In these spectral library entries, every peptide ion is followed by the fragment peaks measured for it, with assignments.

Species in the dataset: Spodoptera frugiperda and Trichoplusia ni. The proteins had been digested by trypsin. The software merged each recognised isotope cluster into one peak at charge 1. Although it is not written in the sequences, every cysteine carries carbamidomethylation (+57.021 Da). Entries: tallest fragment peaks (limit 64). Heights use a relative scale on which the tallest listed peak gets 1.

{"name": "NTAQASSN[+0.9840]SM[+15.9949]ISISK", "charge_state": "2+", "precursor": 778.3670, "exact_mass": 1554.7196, "msms": [[126.0789, 0.05], [143.0823, 0.08], [147.1129, 0.05, "y(1)"], [148.8721, 0.05], [171.0761, 0.11], [183.0766, 0.08], [188.1031, 0.24, "a(2)"], [198.0868, 0.09, "b(2)-H2O"], [199.0708, 0.07, "b(2)-NH3"], [200.1030, 0.14, "int(AQ)"], [213.5560, 0.05], [216.0980, 1.00, "b(2)"], [234.1451, 0.30, "y(2)"], [241.1279, 0.08], [244.9551, 0.06], [252.0998, 0.08], [266.5675, 0.05], [269.1241, 0.33, "b(3)-H2O"], [270.1071, 0.06, "b(3)-NH3"], [287.1365, 0.34, "b(3)"], [397.1854, 0.07, "b(4)-H2O"], [415.1911, 0.11, "b(4)"], [434.2602, 0.43, "y(4)"], [486.2314, 0.07, "b(5)"], [591.3244, 0.08], [717.4105, 0.13, "y(7)-CH4SO"], [781.4113, 0.27, "y(7)"], [832.4425, 0.10, "y(8)-CH4SO"], [896.4374, 0.22, "y(8)"], [983.4865, 0.23, "y(9)"], [984.4760, 0.12], [1006.4979, 0.28], [1007.4880, 0.08], [1070.5123, 0.56, "y(10)"], [1071.5018, 0.11], [1077.5426, 0.32, "y(11)-CH4SO"], [1141.5295, 0.47, "y(11)"], [1142.5543, 0.24], [1252.5778, 0.11, "y(12)-NH3"], [1269.6071, 0.18, "y(12)"]]}
Certainty: 99%

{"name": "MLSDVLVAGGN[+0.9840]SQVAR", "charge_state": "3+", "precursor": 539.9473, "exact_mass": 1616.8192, "msms": [[120.0807, 0.12], [129.0661, 0.03, "int(AG)"], [129.1017, 0.03], [130.0490, 0.02], [130.0655, 0.21], [136.0757, 0.04], [136.2488, 0.03], [137.3640, 0.02], [141.0670, 0.03], [143.1180, 0.04], [149.0454, 0.03], [158.0942, 0.03, "y(1)-NH3"], [173.5695, 0.03], [175.1191, 0.07, "y(1)"], [178.2382, 0.10], [187.0880, 0.04], [197.1286, 0.06], [203.0658, 0.03, "int(SD)"], [213.1592, 0.04, "int(VL)"], [217.1365, 0.13, "a(2)"], [245.1316, 0.05, "b(2)"], [246.1572, 0.14, "y(2)"], [270.1251, 0.29], [280.1106, 0.10], [282.0515, 0.04], [283.0494, 0.12], [284.1255, 0.05, "int(SDV-H2O)"], [298.1187, 1.00], [300.0620, 0.13], [301.0590, 0.36], [302.1355, 0.11, "int(SDV)"], [310.1032, 0.06], [345.2254, 0.07, "y(3)"], [399.1671, 0.05], [408.6220, 0.04], [415.2223, 0.13, "int(LSDV)"], [417.0326, 0.09], [419.0339, 0.14], [427.1619, 0.42], [447.1935, 0.04, "b(4)"], [456.2556, 0.04, "y(4)-NH3"], [473.2853, 0.15, "y(4)"], [500.6472, 0.03], [509.2226, 0.04], [518.2669, 0.06, "a(5)"], [546.2584, 0.23, "b(5)"], [560.3181, 0.37, "y(5)"], [641.3334, 0.05, "b(6)-H2O"], [659.3448, 0.26, "b(6)"], [675.3431, 0.16, "y(6)"], [732.3645, 0.35, "y(7)"], [759.4127, 0.04], [789.3836, 0.90, "y(8)"], [860.4219, 0.73, "y(9)"], [950.0153, 0.04], [959.4976, 0.06, "y(10)"], [1045.2523, 0.03], [1495.7573, 0.04]]}
Certainty: 99%

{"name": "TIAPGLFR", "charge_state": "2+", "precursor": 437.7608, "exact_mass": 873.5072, "msms": [[120.0809, 0.01, "Imm-F"], [141.1024, 0.03, "int(AP-CO)"], [142.1226, 0.03], [143.1179, 0.03], [155.0816, 0.03, "int(PG)"], [158.0929, 0.02, "y(1)-NH3"], [169.0970, 0.01, "int(AP)"], [169.1335, 0.01], [175.1195, 0.08, "y(1)"], [187.1444, 0.97, "a(2)"], [197.1283, 0.01, "b(2)-H2O"], [215.1393, 0.33, "b(2)"], [226.1188, 0.02, "int(APG)"], [262.1560, 0.01], [268.1661, 0.05, "b(3)-H2O"], [286.1754, 0.03, "b(3)"], [305.1608, 0.05, "y(2)-NH3"], [311.2078, 0.03], [322.1865, 0.03, "y(2)"], [330.6942, 0.02, "y(6) 2+"], [339.2039, 0.01, "int(IAPG)"], [387.2379, 0.02, "y(7) 2+"], [435.2733, 0.02, "y(3)"], [458.2726, 0.01], [475.2700, 0.01, "y(4)-NH3"], [492.2938, 0.22, "y(4)"], [529.3151, 0.01], [555.2957, 0.01], [572.3209, 0.07, "y(5)-NH3"], [589.3466, 1.00, "y(5)"], [642.3739, 0.05], [643.3597, 0.08, "y(6)-NH3"], [660.3840, 0.84, "y(6)"], [773.4641, 0.01, "y(7)"]]}
Certainty: 99%